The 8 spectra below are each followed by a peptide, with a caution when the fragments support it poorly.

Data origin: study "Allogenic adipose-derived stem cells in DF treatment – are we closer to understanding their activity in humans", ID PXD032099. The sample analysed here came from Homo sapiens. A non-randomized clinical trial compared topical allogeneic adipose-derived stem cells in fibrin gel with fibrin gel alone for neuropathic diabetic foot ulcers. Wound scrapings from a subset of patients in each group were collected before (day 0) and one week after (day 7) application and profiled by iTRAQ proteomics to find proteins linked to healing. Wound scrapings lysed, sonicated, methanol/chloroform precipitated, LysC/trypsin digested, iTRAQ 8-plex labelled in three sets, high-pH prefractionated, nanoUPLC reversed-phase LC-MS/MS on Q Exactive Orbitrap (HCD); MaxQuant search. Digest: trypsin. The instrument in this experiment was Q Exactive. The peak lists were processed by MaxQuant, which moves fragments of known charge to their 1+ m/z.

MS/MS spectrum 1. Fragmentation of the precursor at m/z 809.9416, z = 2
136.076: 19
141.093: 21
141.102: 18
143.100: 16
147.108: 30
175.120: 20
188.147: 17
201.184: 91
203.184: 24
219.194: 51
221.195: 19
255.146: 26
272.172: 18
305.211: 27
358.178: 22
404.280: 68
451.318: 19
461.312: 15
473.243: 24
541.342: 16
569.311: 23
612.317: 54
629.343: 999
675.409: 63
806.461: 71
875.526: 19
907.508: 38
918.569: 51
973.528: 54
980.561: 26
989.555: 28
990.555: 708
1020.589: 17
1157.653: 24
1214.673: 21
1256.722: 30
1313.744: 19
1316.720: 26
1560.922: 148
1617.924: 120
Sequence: [iTRAQ8plex]-RVDTVDPPYPR (99%)
Formula: C65[13C]7H115N20[15N]O21
Monoisotopic mass: 1617.8782 Da
Precursor mass error: -5.9 ppm
Organism: Homo sapiens
Ions assigned: 136.076 -> immonium Y, 175.120 -> y1, 255.146 -> y2-NH3, 272.172 -> y2, 305.211 -> whole tag, 358.178 -> int(PPY), 461.312 -> b1, 612.317 -> y5-NH3, 629.343 -> y5, 675.409 -> b3, 875.526 -> b5, 973.528 -> b6-NH3, 990.555 -> b6

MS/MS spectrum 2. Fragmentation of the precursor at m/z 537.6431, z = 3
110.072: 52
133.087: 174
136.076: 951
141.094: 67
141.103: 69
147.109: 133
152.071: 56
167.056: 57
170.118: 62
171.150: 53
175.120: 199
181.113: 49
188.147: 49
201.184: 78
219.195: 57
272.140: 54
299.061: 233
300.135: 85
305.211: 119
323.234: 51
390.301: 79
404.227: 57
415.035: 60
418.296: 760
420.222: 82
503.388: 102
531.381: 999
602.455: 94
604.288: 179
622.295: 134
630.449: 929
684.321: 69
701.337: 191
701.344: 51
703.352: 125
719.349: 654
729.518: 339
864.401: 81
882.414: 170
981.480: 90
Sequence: [iTRAQ8plex]-LLVHQRM[Oxidation]HTR (80%)
Ions assigned: 110.072 -> immonium H, 175.120 -> y1, 305.211 -> whole tag, 390.301 -> a1, 418.296 -> b1, 503.388 -> a2, 531.381 -> b2, 602.455 -> a3, 630.449 -> b3, 981.480 -> y7

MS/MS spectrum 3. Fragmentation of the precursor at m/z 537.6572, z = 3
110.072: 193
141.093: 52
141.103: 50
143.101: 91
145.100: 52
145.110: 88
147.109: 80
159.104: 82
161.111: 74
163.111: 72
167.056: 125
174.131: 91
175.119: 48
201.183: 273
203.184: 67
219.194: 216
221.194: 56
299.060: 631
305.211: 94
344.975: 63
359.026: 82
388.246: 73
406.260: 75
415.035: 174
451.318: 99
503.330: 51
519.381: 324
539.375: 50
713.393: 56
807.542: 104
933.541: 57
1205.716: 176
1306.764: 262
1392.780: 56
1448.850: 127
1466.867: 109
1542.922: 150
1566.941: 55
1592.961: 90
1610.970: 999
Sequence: [iTRAQ8plex]-TPVSDRVTK[iTRAQ8plex] (90%)
Formula: C56[13C]14H123N19[15N]2O21
Monoisotopic mass: 1609.9613 Da
Precursor mass error: -7.1 ppm
Organism: Homo sapiens
Ions assigned: 305.211 -> whole tag, 406.260 -> b1, 451.318 -> y1, 807.542 -> y4, 1205.716 -> y8, 1610.970 -> precursor

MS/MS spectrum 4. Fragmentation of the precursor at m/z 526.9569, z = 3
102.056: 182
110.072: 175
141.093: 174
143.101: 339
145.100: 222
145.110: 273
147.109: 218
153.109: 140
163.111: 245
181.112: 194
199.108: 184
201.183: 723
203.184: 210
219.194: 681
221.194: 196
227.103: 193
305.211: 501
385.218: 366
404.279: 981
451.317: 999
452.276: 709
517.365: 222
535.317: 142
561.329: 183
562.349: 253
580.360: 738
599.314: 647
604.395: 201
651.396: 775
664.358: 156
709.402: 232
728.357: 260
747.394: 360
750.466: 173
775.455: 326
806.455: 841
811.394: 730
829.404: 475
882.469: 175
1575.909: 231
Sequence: [iTRAQ8plex]-FM[Oxidation]ETVAEK[iTRAQ8plex] (99%)
Formula: C56[13C]14H115N15[15N]2O21S
Monoisotopic mass: 1577.8585 Da
Precursor mass error: -6.1 ppm
Organism: Homo sapiens
Ions assigned: 102.056 -> immonium E, 305.211 -> whole tag, 451.317 -> y1, 452.276 -> b1, 535.317 -> b2-CH4SO, 562.349 -> y2-H2O, 580.360 -> y2, 599.314 -> b2, 651.396 -> y3, 664.358 -> b3-CH4SO, 728.357 -> b3, 750.466 -> y4, 811.394 -> b4-H2O, 829.404 -> b4

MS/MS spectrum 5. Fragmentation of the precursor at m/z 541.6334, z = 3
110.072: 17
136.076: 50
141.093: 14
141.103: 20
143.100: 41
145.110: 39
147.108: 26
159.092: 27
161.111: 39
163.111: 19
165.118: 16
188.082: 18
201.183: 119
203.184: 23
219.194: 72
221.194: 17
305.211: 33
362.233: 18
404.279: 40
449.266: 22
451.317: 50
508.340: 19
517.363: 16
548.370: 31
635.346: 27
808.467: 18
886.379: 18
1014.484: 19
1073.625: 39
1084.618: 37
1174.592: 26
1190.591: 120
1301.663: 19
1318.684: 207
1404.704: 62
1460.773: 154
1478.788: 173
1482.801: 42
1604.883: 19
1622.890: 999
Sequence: [iTRAQ8plex]-GSWYSMRK[iTRAQ8plex] (90%)
Formula: C59[13C]14H115N19[15N]2O18S
Monoisotopic mass: 1621.8860 Da
Precursor mass error: -4.7 ppm
Organism: Homo sapiens
Ions assigned: 136.076 -> immonium Y, 159.092 -> immonium W, 305.211 -> whole tag, 362.233 -> b1, 449.266 -> b2, 451.317 -> y1, 635.346 -> b3, 808.467 -> y4-NH3, 1622.890 -> precursor

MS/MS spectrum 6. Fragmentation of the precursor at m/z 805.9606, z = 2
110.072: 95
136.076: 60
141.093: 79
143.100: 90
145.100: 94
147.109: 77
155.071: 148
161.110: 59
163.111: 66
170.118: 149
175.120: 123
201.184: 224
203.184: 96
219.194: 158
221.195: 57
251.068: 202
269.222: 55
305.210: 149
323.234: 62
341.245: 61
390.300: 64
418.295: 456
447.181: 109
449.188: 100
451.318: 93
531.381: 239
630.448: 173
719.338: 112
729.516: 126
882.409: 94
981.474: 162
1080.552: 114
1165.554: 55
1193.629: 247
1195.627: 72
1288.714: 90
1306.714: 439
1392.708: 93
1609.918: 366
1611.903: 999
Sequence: [iTRAQ8plex]-LLVHQRM[Oxidation]HTR (85%)
Formula: C62[13C]7H119N24[15N]O17S
Monoisotopic mass: 1609.9142 Da
Precursor mass error: -4.7 ppm
Organism: Homo sapiens
Ions assigned: 110.072 -> immonium H, 175.120 -> y1, 305.210 -> whole tag, 390.300 -> a1, 418.295 -> b1, 531.381 -> b2, 630.448 -> b3, 981.474 -> y7, 1080.552 -> y8, 1193.629 -> y9

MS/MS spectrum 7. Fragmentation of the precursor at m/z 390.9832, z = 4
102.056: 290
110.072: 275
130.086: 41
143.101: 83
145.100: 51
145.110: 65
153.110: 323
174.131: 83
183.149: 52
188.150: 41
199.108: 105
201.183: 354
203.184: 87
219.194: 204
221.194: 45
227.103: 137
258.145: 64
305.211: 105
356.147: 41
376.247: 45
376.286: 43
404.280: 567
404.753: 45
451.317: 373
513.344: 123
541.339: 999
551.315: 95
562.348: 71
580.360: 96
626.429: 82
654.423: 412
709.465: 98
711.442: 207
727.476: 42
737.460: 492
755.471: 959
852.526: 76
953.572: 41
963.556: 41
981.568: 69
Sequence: [iTRAQ8plex]-VHLTPEEK[iTRAQ8plex] (98%)
Formula: C56[13C]14H117N17[15N]2O20
Monoisotopic mass: 1559.9133 Da
Precursor mass error: -6.1 ppm
Ions assigned: 102.056 -> immonium E, 110.072 -> immonium H, 199.108 -> int(TP), 227.103 -> int(PE), 305.211 -> whole tag, 356.147 -> int(PEE), 376.286 -> a1, 404.280 -> b1, 451.317 -> y1, 513.344 -> a2, 541.339 -> b2, 562.348 -> y2-H2O, 580.360 -> y2, 626.429 -> a3, 654.423 -> b3, 727.476 -> a4, 737.460 -> b4-H2O, 755.471 -> b4, 852.526 -> b5, 953.572 -> a6, 963.556 -> b6-H2O, 981.568 -> b6

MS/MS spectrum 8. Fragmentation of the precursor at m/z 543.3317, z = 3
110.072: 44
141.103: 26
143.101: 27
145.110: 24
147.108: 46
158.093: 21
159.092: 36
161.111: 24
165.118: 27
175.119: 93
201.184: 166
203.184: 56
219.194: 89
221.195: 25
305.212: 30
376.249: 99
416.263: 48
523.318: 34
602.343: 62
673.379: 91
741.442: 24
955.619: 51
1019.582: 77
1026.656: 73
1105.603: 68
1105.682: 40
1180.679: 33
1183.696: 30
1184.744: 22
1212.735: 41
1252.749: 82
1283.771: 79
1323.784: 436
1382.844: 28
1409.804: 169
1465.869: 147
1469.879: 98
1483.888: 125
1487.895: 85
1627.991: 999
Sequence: [iTRAQ8plex]-AFK[iTRAQ8plex]AWAVAR (99%)
Formula: C63[13C]14H122N20[15N]2O16
Monoisotopic mass: 1626.9820 Da
Precursor mass error: -5.3 ppm
Organism: Homo sapiens
Ions assigned: 158.093 -> y1-NH3, 159.092 -> immonium W, 175.119 -> y1, 305.212 -> whole tag, 376.249 -> b1, 416.263 -> y4, 523.318 -> b2, 602.343 -> y5, 673.379 -> y6, 955.619 -> b3, 1026.656 -> b4, 1105.682 -> y7, 1184.744 -> a5, 1212.735 -> b5, 1252.749 -> y8, 1283.771 -> b6, 1382.844 -> b7, 1627.991 -> precursor